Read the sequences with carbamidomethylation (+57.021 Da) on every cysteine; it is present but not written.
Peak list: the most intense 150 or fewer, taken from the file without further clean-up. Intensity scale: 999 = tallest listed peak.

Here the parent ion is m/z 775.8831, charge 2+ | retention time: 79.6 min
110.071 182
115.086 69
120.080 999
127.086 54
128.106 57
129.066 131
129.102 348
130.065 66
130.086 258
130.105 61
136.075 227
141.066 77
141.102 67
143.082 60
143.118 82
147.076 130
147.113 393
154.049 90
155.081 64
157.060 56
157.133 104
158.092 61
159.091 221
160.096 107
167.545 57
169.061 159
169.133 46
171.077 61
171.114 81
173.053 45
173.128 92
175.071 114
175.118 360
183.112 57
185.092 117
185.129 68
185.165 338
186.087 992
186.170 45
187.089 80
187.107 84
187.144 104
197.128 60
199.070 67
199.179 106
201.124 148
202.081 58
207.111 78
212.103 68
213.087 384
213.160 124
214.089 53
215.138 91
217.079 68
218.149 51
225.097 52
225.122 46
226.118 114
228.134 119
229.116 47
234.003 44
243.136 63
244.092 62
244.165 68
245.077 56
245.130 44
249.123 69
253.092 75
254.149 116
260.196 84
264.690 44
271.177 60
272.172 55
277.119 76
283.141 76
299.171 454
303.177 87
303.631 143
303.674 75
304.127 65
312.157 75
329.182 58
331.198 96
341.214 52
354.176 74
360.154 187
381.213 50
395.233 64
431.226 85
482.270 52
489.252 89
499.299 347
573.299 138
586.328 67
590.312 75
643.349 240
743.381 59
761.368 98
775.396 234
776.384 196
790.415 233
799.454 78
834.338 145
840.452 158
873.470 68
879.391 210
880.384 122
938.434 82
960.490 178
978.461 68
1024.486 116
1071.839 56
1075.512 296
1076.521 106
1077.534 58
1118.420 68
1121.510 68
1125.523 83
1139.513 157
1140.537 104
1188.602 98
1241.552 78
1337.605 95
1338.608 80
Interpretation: ANLLDSM[Oxidation]FGSPGGLR
Chance of being right: 0.99
Modified residues: oxidation on M7
Theoretical neutral mass: 1549.7559 Da
Mass error: -2.7 ppm
Intensity explained: 35%
Cleavages seen: 9 of 14
Species: Homo sapiens
Order not fixed by the main ion series: A1-N2, S6-M7, P11-L14
Matched peaks: {"120.080": "F immonium", "186.087": "b2", "299.171": "b3", "175.118": "y1", "499.299": "y5", "1075.512": "y11-CH4SO", "643.349": "y7", "790.415": "y8", "960.490": "y10-CH4SO", "169.061": "b2-NH3", "1139.513": "y11", "228.134": "int GGL", "1024.486": "y10", "1076.521": "y11-CH4SO isotope", "1188.602": "y12-CH4SO", "187.089": "b2 isotope", "1121.510": "y11-H2O", "212.103": "int PGG", "586.328": "y6", "158.092": "a2", "271.177": "a3", "1077.534": "y11-CH4SO 2nd isotope", "482.270": "y5-NH3"}

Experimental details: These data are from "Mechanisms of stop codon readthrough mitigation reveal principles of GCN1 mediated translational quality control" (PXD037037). Organisms in this study: Caenorhabditis elegans and Homo sapiens. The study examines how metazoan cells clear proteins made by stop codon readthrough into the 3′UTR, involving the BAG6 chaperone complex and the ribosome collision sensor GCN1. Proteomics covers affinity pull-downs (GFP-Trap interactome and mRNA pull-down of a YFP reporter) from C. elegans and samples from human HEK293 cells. Digestion enzyme: trypsin. Which instrument and fragmentation? Q Exactive HF and HCD.